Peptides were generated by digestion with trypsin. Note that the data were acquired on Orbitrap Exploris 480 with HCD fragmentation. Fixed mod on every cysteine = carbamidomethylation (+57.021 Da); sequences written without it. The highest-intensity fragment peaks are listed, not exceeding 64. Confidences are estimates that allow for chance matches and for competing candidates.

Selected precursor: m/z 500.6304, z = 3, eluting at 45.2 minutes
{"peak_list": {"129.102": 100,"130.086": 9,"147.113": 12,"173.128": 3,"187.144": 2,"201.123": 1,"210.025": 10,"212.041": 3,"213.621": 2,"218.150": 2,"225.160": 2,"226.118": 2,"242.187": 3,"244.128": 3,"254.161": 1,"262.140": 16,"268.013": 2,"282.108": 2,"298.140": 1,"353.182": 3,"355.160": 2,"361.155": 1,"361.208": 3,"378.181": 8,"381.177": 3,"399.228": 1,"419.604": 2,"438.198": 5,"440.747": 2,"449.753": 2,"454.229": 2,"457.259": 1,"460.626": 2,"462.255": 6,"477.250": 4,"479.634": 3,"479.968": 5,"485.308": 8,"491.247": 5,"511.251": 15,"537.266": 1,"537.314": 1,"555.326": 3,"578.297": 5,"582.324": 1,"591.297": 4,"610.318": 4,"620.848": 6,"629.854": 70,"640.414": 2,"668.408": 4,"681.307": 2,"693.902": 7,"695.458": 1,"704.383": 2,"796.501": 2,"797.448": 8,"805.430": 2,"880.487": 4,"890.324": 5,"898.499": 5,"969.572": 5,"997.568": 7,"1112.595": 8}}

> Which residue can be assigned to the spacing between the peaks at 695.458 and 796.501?
The gap amounts to 101.043; the matching residue is threonine (T) at residue mass 101.048.

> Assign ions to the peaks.
y1 +K at 147.11 | y2 +D at 262.14 | y3 +V at 361.21 | y4 +T at 462.26 | y5 +E at 591.30 | y6 +I at 704.38 | y7 +T at 805.43 | y11^2 at 629.85 | y12^2 +K at 693.90 | b2 +LK at 242.19 | b6 at 695.46 | b7 +T at 796.50 | y1-H2O at 129.10 | y1-NH3 at 130.09 | y2-H2O at 244.13 | y11-H2O^2 at 620.85 | b2-NH3 at 225.16 | int(PRSIT) at 555.33 | int(PRSITI) at 668.41

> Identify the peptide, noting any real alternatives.
LKPRSITIETVDK
Certainty: 0.99

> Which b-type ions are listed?
b2, b6 and b7.

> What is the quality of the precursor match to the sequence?
That is an error of -1.7 ppm, since the calculated m/z is 500.6312.

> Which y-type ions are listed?
y1, y2, y3, y4, y5, y6, y7, y11 and y12.

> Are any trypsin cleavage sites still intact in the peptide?
1: after R4.